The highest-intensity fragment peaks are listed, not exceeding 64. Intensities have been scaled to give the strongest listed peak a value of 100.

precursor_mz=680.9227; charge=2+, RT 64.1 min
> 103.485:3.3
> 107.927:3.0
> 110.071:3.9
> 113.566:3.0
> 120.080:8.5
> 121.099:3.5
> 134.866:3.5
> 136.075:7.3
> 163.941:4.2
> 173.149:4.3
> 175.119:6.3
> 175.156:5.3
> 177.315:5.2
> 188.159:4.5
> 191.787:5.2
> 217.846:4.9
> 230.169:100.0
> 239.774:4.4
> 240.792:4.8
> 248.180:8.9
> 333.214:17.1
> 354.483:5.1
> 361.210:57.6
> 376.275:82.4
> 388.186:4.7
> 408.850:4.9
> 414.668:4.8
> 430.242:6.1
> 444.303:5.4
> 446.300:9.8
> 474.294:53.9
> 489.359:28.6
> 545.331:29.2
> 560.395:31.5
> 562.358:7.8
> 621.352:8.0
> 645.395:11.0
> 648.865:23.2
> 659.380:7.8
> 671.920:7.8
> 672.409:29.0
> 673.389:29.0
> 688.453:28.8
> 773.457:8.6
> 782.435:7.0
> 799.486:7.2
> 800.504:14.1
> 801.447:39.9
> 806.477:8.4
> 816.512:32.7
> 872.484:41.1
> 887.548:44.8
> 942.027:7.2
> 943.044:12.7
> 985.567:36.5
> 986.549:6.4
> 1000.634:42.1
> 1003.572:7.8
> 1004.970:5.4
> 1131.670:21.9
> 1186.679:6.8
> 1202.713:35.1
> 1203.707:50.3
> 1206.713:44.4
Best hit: (+229.16)-MLAQQAIK(+229.16), probability 99%
Calculated monoisotopic mass: 1359.8314 Da | Share of listed intensity explained: 66% | Cleavages seen: 7 of 7 | Protein: Dolichyl-diphosphooligosaccharide--protein glycosyltransferase subunit 2 (RPN2, A0ABI8AH34) | Position in protein: 662-669 | Stretches of unproven order: none
Identified fragments:
intact tag: 230.169
a(1): 333.214
b(1): 361.210
y(1): 376.275
a(2): 446.300
b(2): 474.294
y(2): 489.359
b(3): 545.331
y(3): 560.395
a(4): 645.395
precursor-H2O++: 671.920
precursor-NH3++: 672.409
b(4): 673.389
y(4): 688.453
a(5): 773.457
y(5)-NH3: 799.486
b(5): 801.447
y(5): 816.512
b(6): 872.484
y(6): 887.548
b(7): 985.567
y(7): 1000.634

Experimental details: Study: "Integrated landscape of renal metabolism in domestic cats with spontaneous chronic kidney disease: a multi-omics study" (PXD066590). The sample was obtained from Felis catus. Experimental condition: material: kidney cortex. Proteolysis was carried out with trypsin. Spectra were acquired on Orbitrap Fusion Lumos.